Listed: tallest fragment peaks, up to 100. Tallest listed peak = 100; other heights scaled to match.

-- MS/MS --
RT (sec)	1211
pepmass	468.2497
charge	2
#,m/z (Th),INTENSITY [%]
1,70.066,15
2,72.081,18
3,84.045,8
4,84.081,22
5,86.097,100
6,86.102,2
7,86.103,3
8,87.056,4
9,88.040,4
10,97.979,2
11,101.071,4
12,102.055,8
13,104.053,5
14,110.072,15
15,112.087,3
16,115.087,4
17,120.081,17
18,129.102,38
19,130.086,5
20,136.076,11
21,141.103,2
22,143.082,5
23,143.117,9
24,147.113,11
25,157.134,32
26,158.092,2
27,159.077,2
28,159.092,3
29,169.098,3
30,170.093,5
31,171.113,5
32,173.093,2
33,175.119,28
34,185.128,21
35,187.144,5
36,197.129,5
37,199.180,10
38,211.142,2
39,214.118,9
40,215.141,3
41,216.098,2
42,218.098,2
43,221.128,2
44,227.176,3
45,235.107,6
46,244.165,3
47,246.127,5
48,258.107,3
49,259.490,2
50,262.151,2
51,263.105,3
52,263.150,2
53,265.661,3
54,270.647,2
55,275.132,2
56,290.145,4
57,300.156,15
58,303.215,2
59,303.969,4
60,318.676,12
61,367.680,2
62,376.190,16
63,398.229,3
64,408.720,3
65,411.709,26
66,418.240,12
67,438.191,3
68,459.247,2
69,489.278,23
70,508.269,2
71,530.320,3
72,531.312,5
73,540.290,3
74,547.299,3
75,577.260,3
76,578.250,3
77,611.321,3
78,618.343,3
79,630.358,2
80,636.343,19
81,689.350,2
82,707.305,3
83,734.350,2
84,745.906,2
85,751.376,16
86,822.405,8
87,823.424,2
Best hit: LADFAKDR
Reliability: near certain
PTMs: none
Theoretical neutral mass: 934.4872 Da
Error: -2.5 ppm
Species: Mus musculus
Peak annotations:
84.081	immonium K-NH3
86.097	immonium L/I
88.040	immonium D
112.087	immonium R-NH3
120.081	immonium F
157.134	a2
158.092	y1-NH3
175.119	y1
185.128	b2
235.107	int. DF-CO
263.105	int. DF
290.145	y2
300.156	b3
318.676	y5++
367.680	y6-NH3++
376.190	y6++
411.709	y7++
418.240	y3
459.247	precursor-H2O++
489.278	y4
636.343	y5
734.350	y6-NH3
751.376	y6
822.405	y7

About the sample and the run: The biological material was derived from Mus musculus. The protease here was trypsin. Instrument: Q Exactive HF, HCD.